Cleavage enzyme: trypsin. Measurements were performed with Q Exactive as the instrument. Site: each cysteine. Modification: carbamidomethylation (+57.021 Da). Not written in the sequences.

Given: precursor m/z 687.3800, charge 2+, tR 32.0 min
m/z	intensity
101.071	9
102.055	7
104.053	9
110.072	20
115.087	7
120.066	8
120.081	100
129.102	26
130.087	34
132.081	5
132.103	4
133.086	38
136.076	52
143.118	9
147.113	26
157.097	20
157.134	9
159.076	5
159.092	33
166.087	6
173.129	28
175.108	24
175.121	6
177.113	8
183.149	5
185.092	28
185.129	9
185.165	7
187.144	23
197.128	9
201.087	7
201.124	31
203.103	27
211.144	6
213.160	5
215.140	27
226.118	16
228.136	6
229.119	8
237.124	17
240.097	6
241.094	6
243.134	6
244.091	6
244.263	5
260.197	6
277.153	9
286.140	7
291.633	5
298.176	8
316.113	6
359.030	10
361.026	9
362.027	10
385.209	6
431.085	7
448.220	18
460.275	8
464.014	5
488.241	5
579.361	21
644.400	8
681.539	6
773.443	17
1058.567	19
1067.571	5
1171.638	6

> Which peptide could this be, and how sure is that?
{"TTLGDLEALAELK": 0.99}

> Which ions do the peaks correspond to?
y1 147.113, y2 260.197, y4 460.275, y6 644.400, y7 773.443, y10 1058.567, y11 1171.638, b2 203.103, b5 488.241, y1-H2O 129.102, y1-NH3 130.087, b2-H2O 185.092, b3-H2O 298.176, a2 175.108, internal-LGD 286.140, internal-EALA 385.209, immonium E 102.055

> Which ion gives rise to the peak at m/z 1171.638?
Peak at m/z 1171.638, assigned y11: the last 11 residues (LGDLEALAELK), charge 1+.

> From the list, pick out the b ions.
b2 and b5.

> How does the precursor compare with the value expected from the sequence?
The m/z calculates to 687.3798, so the error is +0.4 ppm.